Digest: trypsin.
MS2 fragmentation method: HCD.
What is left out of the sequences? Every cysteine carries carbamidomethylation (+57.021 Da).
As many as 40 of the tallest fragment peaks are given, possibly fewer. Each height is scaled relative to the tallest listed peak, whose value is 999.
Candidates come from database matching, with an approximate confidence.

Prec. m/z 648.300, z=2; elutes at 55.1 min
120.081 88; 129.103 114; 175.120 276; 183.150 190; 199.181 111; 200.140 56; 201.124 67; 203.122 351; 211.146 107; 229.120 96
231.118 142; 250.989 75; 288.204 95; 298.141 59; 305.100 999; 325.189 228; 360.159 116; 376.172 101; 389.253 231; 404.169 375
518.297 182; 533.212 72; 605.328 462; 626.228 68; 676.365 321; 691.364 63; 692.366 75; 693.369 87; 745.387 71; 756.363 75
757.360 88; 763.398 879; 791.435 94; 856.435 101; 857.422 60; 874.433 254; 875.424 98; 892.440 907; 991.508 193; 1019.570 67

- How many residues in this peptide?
  The peptide is 11 residues long.

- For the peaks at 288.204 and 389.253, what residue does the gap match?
  Observed 101.049, residue mass 101.048, matched to threonine (T).

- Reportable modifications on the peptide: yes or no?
  Yes. Modification list: acetylation on the N-terminus.

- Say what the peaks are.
  175.120 → y1
288.204 → y2
389.253 → y3
518.297 → y4
605.328 → y5
676.365 → y6
763.398 → y7
892.440 → y8
991.508 → y9
305.100 → b2
404.169 → b3
533.212 → b4
745.387 → y7-H2O
874.433 → y8-H2O
376.172 → a3
201.124 → internal-VE-CO
203.122 → internal-MV-CO
229.120 → internal-VE
231.118 → internal-MV
360.159 → internal-MVE

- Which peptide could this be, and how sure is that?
  [+42.0106]-MMVESASETIR
Posterior probability: 90%